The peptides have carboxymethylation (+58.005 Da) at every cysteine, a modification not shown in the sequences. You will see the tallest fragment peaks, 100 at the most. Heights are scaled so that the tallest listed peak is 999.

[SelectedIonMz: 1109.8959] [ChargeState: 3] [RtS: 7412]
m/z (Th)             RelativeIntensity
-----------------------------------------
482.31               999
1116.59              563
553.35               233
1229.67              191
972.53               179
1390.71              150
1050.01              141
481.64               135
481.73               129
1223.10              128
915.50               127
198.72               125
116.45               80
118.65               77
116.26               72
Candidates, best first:
* GPSPRPPATAYDAPASAFGSSLLGSGGSAFAPPLR [low, 60%]
Measured neutral mass: 3326.666 Da
Explained peaks: 482.31: y4+, 553.35: y5+, 915.50: y9+, 972.53: y10+, 1050.01: b22++, 1116.59: y12+, 1229.67: y13+

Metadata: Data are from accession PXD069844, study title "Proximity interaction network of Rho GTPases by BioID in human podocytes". In terms of species, the sample is from Homo sapiens. The peptides come from proteins digested with trypsin. Analysis was carried out on Orbitrap Fusion.